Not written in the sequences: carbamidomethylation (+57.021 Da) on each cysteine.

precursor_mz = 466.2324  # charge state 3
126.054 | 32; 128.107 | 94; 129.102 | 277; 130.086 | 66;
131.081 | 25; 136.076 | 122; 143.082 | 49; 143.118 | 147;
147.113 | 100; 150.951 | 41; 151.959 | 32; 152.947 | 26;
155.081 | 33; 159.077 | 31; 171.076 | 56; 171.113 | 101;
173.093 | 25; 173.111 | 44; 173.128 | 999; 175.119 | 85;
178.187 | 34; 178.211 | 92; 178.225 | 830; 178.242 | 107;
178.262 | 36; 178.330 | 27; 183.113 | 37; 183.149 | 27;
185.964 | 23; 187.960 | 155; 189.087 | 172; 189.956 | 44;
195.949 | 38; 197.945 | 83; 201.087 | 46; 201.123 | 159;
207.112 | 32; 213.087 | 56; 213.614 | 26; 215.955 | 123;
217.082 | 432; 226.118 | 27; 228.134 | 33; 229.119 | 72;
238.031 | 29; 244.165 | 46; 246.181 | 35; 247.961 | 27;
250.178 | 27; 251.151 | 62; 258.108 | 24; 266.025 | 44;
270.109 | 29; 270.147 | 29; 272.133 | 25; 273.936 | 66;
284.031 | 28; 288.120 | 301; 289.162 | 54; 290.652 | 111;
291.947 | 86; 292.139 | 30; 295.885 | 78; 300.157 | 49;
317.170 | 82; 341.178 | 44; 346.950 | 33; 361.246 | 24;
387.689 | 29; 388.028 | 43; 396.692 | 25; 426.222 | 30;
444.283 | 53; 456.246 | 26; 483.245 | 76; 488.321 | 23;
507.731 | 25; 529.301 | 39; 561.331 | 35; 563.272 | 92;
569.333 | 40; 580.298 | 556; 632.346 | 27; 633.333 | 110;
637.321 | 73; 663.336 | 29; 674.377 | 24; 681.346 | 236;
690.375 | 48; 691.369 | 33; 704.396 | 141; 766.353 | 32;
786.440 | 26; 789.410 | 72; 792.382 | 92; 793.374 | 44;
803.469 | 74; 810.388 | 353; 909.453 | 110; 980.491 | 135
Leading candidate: SISEAVETPGHNR
Confidence: 99%
PTMs: none
Calculated monoisotopic mass: 1395.6743 Da
Error: +0.8 ppm
Intensity explained: 40%
Bond coverage: 10 of 12
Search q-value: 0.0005
Explained peaks: a2+ = 173.128; y1+ = 175.119; b2-H2O+ = 183.113; b2+ = 201.123; y3++ = 213.614; internal-SEA-H2O = 270.109; b3-H2O+ = 270.147; y2-NH3+ = 272.133; internal-SEA = 288.120; y2+ = 289.162; y5++ = 290.652; internal-PGH = 292.139; internal-EAV = 300.157; y6++ = 341.178; y7-H2O++ = 396.692; y3+ = 426.222; y4+ = 483.245; y5-NH3+ = 563.272; y5+ = 580.298; y6-H2O+ = 663.336; y6+ = 681.346; y7-H2O+ = 792.382; y7+ = 810.388; y8+ = 909.453; y9+ = 980.491

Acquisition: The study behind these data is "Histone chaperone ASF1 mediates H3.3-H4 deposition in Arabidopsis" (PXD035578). Sample species: Arabidopsis thaliana. Experimental condition: strain: Col-0; method: IP-MS, 140 min gradient, Orbitrap. Digestion was done with trypsin. Note that fragmentation was by HCD.